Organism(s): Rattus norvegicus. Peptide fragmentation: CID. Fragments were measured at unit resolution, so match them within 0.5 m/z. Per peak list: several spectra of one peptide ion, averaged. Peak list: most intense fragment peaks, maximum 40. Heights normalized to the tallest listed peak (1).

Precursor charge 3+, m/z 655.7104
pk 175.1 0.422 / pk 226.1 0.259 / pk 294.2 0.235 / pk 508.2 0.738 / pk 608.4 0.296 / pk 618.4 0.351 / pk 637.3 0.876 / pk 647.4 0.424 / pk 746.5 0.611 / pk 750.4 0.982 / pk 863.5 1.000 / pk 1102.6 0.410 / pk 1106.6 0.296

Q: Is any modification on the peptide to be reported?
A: No reportable modification.

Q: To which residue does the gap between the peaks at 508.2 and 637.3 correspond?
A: The spacing comes out at 129.1. That corresponds to glutamate (E), residue mass 129.0.

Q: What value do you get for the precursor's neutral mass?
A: Applying (m/z − 1.00728) × 3 yields 1964.109 Da.

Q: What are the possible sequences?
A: KPPVPGAVIGSVILEFADR (0.99)

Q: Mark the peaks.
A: 175.1 (y1) | 226.1 (b2) | 508.2 (y4) | 608.4 (b13 2+) | 637.3 (y5) | 647.4 (b7) | 746.5 (b8) | 750.4 (y6) | 863.5 (y7) | 1102.6 (b12) | 1106.6 (y10)

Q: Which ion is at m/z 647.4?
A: The peak at m/z 647.4 is b7: the first 7 residues (KPPVPGA), charge 1+.

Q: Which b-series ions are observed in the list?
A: b2, b7, b8, b12 and b13.

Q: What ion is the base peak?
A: m/z 863.5 is labelled y7, which refers to the last 7 residues (ILEFADR), charge 1+.